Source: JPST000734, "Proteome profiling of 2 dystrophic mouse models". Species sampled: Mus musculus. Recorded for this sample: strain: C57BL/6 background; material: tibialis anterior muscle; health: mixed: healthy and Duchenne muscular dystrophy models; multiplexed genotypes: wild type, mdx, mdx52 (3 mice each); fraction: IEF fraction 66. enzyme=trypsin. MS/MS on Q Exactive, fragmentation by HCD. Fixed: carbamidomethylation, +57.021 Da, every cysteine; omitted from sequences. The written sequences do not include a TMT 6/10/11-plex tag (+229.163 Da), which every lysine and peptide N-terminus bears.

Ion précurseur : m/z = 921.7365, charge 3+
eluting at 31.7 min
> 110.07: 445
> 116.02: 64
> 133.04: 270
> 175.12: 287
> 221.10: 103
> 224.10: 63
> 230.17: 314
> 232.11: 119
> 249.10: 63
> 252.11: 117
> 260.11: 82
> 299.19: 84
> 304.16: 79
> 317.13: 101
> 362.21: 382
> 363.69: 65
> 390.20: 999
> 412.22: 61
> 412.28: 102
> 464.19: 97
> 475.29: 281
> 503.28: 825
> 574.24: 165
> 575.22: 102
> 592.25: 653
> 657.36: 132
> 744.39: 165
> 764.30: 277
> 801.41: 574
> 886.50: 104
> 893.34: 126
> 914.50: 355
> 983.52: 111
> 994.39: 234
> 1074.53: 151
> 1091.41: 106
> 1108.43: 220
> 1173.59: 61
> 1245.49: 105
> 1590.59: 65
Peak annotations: 110.07 Imm-H | 133.04 Imm-C(cam) | 175.12 y1 | 230.17 cleaved tag | 232.11 int(CV-CO) | 252.11 int(HN) | 260.11 int(CV) | 304.16 y2 | 317.13 int(CVG) | 362.21 a1 | 390.20 b1 | 412.22 int(PGSGI) | 464.19 y3 | 475.29 a2 | 503.28 b2 | 574.24 y4-H2O | 575.22 y4-NH3 | 592.25 y4 | 657.36 b4 | 744.39 b5 | 764.30 y6 | 801.41 b6 | 886.50 a7 | 893.34 y7 | 914.50 b7 | 994.39 y8 | 1074.53 b8 | 1091.41 y9-NH3 | 1108.43 y9 | 1173.59 b9 | 1245.49 y10 | 1590.59 y13
Top hit: CLPGSGICVGCQHNTEGDQCER
Certainty: very high, 99%
Monoisotopic mass: 2762.1832 Da
Error: +1.6 ppm
Intensity explained: 92%
Bond coverage: 17 of 21
Measured neutral mass: 2762.188 Da